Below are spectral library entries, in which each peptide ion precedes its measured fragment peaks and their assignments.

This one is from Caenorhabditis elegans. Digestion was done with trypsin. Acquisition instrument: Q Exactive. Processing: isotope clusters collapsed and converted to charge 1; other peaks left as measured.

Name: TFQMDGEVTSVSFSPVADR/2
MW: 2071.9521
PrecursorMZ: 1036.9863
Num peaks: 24
152.056 13
159.090 13
174.160 40
175.119 30 y1
221.128 33 a2
248.599 13
276.135 12 int(FQ)
540.994 11
570.329 12
644.336 18 y6
878.439 78 y8
917.997 20
959.498 14 y9-18
994.007 16
995.502 17
1064.525 18 y10
1165.588 100 y11
1238.418 15
1264.655 59 y12
1450.689 26
1565.725 20 y15
1581.555 15
1696.797 24 y16
1768.963 15
How sure: 0.99

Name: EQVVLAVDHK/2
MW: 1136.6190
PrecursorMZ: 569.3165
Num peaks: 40
147.077 15
147.113 89 y1
157.134 59
158.045 19
173.071 23
175.119 16
185.056 41
185.091 11
185.165 59
203.066 28
213.160 41
231.061 80
234.145 13
240.098 81 b2-18
241.081 18 b2-17
244.164 13
258.108 60 b2
266.159 10 y2-18
284.171 56 y2
311.171 12
320.173 38
333.213 22
339.165 76 b3-18
348.166 81
357.178 12 b3
432.281 18
514.235 10
539.259 10
560.275 21
578.312 12
667.309 12
682.387 52 y6
690.370 16
709.348 13
777.395 77
781.459 37 y7
790.399 100
880.532 10
906.412 10
924.411 75
How sure: 0.99

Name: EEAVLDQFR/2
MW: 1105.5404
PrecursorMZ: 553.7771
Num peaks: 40
143.118 4
147.113 5
152.056 100
168.114 5
175.119 8 y1
179.082 5
183.149 9
196.335 4
198.087 7
204.134 7
204.290 4
213.087 6
214.100 9
224.101 5
231.098 5 a2
241.082 17 b2-18
242.095 5
242.405 4
250.463 4
312.118 14 b3-18
330.127 5 b3
410.179 7
438.692 5
450.246 23 y3
484.553 5
496.205 5
565.274 29 y4
592.268 4
601.275 14
611.265 5
664.378 4
676.345 6
678.356 84 y5
682.297 20
777.424 22 y6
848.457 32 y7
866.457 6
882.540 10
999.853 5
1100.224 5
How sure: 0.99